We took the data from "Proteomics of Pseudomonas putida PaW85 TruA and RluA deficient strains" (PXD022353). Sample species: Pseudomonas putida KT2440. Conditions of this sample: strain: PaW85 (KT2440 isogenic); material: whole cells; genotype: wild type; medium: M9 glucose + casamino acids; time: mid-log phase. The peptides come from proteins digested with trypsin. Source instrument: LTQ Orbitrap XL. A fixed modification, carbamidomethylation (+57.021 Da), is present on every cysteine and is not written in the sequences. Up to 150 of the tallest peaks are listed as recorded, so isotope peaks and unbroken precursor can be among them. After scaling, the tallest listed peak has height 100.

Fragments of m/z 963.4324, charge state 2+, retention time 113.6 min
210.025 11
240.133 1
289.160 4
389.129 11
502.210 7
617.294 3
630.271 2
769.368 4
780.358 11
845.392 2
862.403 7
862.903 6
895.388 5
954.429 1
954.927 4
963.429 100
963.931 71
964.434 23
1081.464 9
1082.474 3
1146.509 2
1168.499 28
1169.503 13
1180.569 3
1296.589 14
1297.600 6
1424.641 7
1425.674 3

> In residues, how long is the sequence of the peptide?
A total of 17 residues.

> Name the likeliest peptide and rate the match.
SDADLQKSWDYAQEGGR
Match confidence: secure, 99%

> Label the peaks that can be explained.
289.16 -> y3; 389.13 -> b4; 502.21 -> b5; 617.29 -> y6; 630.27 -> b6; 769.37 -> y13²⁺; 780.36 -> y7; 845.39 -> b8; 862.40 -> y15²⁺; 862.90 -> y15²⁺ isotope; 895.39 -> y8; 954.43 -> p-H2O²⁺; 954.93 -> p-NH3²⁺; 963.43 -> p²⁺; 963.93 -> p²⁺ isotope; 964.43 -> p²⁺ 2nd isotope; 1081.46 -> y9; 1082.47 -> y9 isotope; 1146.51 -> b10; 1168.50 -> y10; 1169.50 -> y10 isotope; 1296.59 -> y11; 1297.60 -> y11 isotope; 1424.64 -> y12

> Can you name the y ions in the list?
y3, y6, y7, y8, y9, y10, y11, y12, y13 and y15.

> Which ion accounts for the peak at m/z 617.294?
The peak at m/z 617.294 is the ion y6, which here means the last 6 residues (AQEGGR), charge 1+.